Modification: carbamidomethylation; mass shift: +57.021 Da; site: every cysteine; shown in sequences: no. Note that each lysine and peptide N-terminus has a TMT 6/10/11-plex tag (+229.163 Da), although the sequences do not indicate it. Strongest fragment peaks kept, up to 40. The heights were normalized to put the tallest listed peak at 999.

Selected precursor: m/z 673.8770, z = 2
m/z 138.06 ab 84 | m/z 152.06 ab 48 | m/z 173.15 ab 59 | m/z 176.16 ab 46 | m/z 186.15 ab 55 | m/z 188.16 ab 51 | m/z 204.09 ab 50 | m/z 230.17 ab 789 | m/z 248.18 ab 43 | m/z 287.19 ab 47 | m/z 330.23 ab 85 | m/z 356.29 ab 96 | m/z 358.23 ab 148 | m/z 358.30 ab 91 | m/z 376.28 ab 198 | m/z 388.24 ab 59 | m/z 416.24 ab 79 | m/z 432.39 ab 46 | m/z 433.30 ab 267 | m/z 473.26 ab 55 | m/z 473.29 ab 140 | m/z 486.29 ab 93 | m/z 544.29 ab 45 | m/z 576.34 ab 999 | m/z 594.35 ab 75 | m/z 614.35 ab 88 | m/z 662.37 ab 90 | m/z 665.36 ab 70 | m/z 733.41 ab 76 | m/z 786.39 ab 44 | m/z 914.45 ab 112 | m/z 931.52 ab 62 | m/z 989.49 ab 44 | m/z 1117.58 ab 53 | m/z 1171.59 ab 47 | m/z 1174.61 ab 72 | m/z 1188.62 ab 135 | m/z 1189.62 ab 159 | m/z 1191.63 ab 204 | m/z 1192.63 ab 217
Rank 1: GEGAQNQGK
Posterior probability: 70%
Other possibilities: GQ[+0.9840]GAQNQGK (20%)
Observed mass: 1345.739 Da
Annotated peaks (first sequence):
whole tag	230.17
b1	287.19
y1	376.28
a2	388.24
b2	416.24
y2	433.30
b3	473.26
b4	544.29
p-NH3^2	665.36
b6	786.39
b7	914.45
y7	931.52

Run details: The sample under study is from Mus musculus. Recorded for this sample: strain: C57BL/6J; material: pancreatic islets.